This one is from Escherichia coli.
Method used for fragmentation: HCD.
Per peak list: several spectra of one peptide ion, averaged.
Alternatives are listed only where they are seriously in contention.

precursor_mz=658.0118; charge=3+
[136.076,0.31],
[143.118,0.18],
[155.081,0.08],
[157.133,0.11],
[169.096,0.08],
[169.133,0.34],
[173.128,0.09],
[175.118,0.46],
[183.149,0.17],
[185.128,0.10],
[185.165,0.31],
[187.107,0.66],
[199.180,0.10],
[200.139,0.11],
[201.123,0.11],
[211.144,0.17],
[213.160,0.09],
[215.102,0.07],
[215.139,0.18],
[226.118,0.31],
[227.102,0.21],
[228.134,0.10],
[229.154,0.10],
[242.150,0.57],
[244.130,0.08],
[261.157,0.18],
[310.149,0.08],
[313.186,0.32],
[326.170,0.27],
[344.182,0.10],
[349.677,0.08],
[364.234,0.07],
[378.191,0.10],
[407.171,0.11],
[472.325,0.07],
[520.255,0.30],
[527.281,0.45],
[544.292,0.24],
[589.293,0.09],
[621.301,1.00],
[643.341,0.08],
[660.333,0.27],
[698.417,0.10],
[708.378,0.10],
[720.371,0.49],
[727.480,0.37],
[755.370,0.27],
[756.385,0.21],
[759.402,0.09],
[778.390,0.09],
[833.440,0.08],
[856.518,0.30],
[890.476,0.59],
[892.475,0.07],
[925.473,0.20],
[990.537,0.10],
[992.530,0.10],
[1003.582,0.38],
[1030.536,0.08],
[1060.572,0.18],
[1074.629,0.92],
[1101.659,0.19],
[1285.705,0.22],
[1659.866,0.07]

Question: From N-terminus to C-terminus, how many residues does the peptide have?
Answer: 18 amino acid residues.

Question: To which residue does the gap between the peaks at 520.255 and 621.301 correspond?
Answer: The match is threonine (T): gap 101.046, residue mass 101.048.

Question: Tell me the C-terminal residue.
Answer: It is arginine (R).

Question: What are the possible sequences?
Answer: DVPVEFPQGLGLVTICER, 99%

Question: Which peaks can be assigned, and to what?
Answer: 175.118 (y1), 187.107 (a2), 215.102 (b2), 228.134 (int(GLG)), 326.170 (int(PVE)), 407.171 (y3), 520.255 (y4), 621.301 (y5), 708.378 (y13-17^2), 720.371 (y6), 890.476 (y8), 1060.572 (y10), 1285.705 (y12)

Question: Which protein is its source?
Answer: Porphobilinogen deaminase (hemC, P06983), residues 84 to 101.

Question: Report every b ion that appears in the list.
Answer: b2.

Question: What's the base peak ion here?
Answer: The m/z 621.301 peak is y5, meaning the last 5 residues (TICER), charge 1+.

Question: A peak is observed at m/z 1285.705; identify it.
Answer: Ion y12 is the peak at m/z 1285.705: the last 12 residues (PQGLGLVTICER), charge 1+.